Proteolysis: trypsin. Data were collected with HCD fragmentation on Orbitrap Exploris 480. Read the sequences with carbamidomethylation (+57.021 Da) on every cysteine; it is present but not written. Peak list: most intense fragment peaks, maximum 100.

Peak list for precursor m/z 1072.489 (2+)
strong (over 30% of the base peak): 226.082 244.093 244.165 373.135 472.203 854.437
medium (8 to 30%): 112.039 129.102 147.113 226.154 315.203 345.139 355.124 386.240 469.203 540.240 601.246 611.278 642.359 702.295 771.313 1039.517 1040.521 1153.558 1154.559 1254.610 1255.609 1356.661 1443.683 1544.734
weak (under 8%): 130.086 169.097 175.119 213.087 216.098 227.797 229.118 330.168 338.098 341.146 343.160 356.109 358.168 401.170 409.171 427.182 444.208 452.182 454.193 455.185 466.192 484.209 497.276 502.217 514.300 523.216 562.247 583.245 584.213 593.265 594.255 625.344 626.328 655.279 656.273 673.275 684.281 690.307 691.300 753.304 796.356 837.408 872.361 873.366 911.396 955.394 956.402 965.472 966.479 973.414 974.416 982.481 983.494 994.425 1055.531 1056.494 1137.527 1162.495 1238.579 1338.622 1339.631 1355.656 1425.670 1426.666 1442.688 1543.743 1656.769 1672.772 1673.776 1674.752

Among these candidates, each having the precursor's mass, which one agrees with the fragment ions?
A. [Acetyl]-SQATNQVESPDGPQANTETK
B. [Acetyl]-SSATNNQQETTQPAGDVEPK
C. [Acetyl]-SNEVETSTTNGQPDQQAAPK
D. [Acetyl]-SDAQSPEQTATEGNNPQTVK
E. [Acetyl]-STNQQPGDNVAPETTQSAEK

Choose C, [Acetyl]-SNEVETSTTNGQPDQQAAPK. Compare the matched b and y ions: 1 for A, 3 for B, 20 for C, 1 for D and 4 for E.

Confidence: high, 99%
Assigned peaks: b3 = 373.135; y2 = 244.165; b4 = 472.203; y8 = 854.437; b2 = 244.093; b2-H2O = 226.082; b5 = 601.246; y3 = 315.203; internal-PDQQAA = 611.278; y10 isotope = 1040.521; y10 = 1039.517; y11 isotope = 1154.559; y6 = 642.359; internal-PDQQA = 540.240; b7-H2O = 771.313; internal-QPDQ = 469.203; y13 isotope = 1356.661; b6 = 702.295; y4 = 386.240; y1 = 147.113; b3-H2O = 355.124; a3 = 345.139; y11 = 1153.558; y2-H2O = 226.154; y1-H2O = 129.102; y12 = 1254.610; internal-QPD = 341.146; y5 = 514.300; a4 = 444.208; b6-H2O = 684.281; b4-H2O = 454.193; y13 = 1355.656; y14 = 1442.688; b3-NH3 = 356.109; internal-EV = 229.118; internal-NEV = 343.160; y1-NH3 = 130.086; y15 = 1543.743; y9-NH3 isotope = 966.479; y5-NH3 = 497.276; y9-NH3 = 965.472; y8-NH3 = 837.408; b9-H2O = 973.414; internal-PD = 213.087; internal-VET = 330.168; b11 = 1162.495; y13-NH3 isotope = 1339.631; y14-NH3 isotope = 1426.666; a2 = 216.098; y16 = 1672.772; b8-H2O isotope = 873.366; y14-NH3 = 1425.670; b8-H2O = 872.361; internal-AP = 169.097; y13-NH3 = 1338.622